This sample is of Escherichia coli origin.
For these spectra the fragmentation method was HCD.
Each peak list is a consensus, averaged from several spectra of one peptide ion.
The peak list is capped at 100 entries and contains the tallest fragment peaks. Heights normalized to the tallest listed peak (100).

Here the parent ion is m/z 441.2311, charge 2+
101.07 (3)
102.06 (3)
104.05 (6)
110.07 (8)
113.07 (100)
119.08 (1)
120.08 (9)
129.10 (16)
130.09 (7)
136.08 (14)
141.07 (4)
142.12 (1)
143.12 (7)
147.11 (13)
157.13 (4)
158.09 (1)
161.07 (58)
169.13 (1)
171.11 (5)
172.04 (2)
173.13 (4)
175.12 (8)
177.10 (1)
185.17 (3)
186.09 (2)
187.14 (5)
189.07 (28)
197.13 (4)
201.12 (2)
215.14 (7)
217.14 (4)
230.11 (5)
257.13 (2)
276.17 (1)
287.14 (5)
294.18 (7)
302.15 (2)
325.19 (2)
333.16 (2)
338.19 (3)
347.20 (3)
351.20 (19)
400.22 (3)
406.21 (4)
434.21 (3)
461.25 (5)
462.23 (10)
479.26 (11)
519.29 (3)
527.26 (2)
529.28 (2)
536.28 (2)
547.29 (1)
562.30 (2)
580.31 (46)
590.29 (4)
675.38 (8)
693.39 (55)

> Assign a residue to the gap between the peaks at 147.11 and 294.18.
Gap: 147.07 | Match: phenylalanine (F) | Residue mass: 147.07

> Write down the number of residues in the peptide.
Length: 8 residues.

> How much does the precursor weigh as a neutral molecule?
Computed: 880.448 Da. Method: (m/z − 1.00728) × 2.

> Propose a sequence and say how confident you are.
1. GMLTQGFK (99%)

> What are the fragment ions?
147.11 = y1+, 294.18 = y2+, 351.20 = y3+, 479.26 = y4+, 580.31 = y5+, 693.39 = y6+, 347.20 = y6++, 189.07 = b2+, 302.15 = b3+, 129.10 = y1-H2O+, 130.09 = y1-NH3+, 276.17 = y2-H2O+, 461.25 = y4-H2O+, 462.23 = y4-NH3+, 562.30 = y5-H2O+, 675.38 = y6-H2O+, 338.19 = y6-H2O++, 161.07 = a2+, 158.09 = int. QG-CO, 186.09 = int. QG, 187.14 = int. LT-CO, 197.13 = int. LT-H2O, 215.14 = int. LT, 230.11 = int. TQ, 287.14 = int. TQG, 333.16 = int. QGF, 400.22 = int. LTQG, 434.21 = int. TQGF, 101.07 = imm Q, 104.05 = imm M, 120.08 = imm F

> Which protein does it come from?
Anaerobic ribonucleoside-triphosphate reductase (nrdD, P28903), residues 182 to 189.

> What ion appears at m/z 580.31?
It is y5+ at m/z 580.31: the last 5 residues (TQGFK), charge 1+.